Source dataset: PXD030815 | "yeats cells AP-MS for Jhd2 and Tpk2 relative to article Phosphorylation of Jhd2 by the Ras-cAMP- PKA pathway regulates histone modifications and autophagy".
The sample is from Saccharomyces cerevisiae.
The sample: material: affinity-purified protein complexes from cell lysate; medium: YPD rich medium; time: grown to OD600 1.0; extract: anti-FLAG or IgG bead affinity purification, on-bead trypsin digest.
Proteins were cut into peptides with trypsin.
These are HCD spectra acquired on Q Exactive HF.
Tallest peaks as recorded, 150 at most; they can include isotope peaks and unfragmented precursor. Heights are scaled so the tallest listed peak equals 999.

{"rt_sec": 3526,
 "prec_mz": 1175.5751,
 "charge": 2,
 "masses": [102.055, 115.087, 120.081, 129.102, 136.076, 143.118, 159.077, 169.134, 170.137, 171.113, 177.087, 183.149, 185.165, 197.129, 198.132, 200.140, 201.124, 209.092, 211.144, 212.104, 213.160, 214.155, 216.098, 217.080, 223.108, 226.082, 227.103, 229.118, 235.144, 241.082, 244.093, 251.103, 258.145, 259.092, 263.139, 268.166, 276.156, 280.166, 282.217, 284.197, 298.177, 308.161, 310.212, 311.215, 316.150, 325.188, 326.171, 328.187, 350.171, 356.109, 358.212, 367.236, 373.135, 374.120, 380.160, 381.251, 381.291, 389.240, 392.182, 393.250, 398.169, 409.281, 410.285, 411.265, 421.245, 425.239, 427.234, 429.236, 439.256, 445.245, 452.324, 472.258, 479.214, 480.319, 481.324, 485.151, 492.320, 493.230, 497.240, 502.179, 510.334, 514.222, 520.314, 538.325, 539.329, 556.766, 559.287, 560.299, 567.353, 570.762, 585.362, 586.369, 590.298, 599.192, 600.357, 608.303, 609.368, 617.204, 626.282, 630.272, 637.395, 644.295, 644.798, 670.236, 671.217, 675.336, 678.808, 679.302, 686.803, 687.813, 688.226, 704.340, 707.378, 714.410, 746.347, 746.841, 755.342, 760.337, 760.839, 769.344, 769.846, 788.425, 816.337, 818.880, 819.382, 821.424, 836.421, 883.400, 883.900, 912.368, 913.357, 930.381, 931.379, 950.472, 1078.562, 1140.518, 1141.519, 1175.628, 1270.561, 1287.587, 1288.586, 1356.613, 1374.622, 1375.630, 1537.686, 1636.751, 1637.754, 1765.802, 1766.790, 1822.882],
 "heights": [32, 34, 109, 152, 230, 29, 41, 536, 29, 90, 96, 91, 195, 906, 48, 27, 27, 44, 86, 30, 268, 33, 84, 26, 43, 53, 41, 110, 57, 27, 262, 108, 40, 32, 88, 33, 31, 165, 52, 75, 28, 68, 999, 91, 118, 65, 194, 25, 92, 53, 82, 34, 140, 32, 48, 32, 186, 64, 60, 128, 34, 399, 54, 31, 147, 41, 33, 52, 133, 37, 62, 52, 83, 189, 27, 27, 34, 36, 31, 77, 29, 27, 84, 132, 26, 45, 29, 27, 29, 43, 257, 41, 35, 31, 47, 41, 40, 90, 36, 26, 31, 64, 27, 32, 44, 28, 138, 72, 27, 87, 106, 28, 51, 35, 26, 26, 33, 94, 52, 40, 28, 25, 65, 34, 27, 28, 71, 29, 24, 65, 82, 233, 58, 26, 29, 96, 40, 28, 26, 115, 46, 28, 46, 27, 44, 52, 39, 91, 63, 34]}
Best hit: NEEEDAKNPLFSYVEPVLVAS [99%]
Chemical formula: C105H160N24O37; Peptide ends: one end was not made by the enzyme; Order not shown by the fragments: N1-E2, A6-K7, P9-L10, P16-V17, A20-S21
Peak annotations: y2+ (177.087) | y3+ (276.156) | y4+ (389.240) | y6+ (585.362) | y7+ (714.410) | b2+ (244.093) | b3+ (373.135) | b4+ (502.179) | b5+ (617.204) | b7+ (816.337) | b8+ (930.381) | b10+ (1140.518) | b10++ (570.762) | b11+ (1287.587) | b11++ (644.295) | b12+ (1374.622) | b12++ (687.813) | b13+ (1537.686) | b13++ (769.344) | b14+ (1636.751) | b14++ (818.880) | b15+ (1765.802) | b15++ (883.400) | y2-H2O+ (159.077) | y3-H2O+ (258.145) | y6-H2O+ (567.353) | b2-H2O+ (226.082) | b3-NH3+ (356.109) | b4-NH3+ (485.151) | b5-H2O+ (599.192) | b6-H2O+ (670.236) | b6-NH3+ (671.217) | b8-H2O+ (912.368) | b8-NH3+ (913.357) | b11-NH3+ (1270.561) | b12-H2O+ (1356.613) | b12-H2O++ (678.808) | b13-H2O++ (760.337) | a2+ (216.098) | internal LVA (284.197) | internal VEP-H2O (308.161) | internal PVL (310.212) | internal NPL (325.188) | internal VEP (326.171) | internal SYV (350.171) | internal PLF (358.212) | internal EED (374.120) | internal FSY-H2O (380.160) | internal YVE (392.182) | internal FSY (398.169) | internal PVLV (409.281) | internal VEPV (425.239) | internal EPVL (439.256) | internal PLFS (445.245) | internal NPLF (472.258) | internal SYVE (479.214) | internal PVLVA (480.319) | internal FSYV (497.240) | internal PLFSYV (707.378) | immonium E (102.055) | immonium F (120.081) | immonium Y (136.076) | internal PVL iso1 (311.215) | internal PVLV iso1 (410.285) | internal PVLVA iso1 (481.324) | y6+ iso1 (586.369) | b11++ iso1 (644.798) | b13-H2O++ iso1 (760.839) | b13++ iso1 (769.846) | b14++ iso1 (819.382) | b15++ iso1 (883.900) | b8+ iso1 (931.379) | b10+ iso1 (1141.519) | b11+ iso1 (1288.586) | b12+ iso1 (1375.630) | b14+ iso1 (1637.754) | b15+ iso1 (1766.790)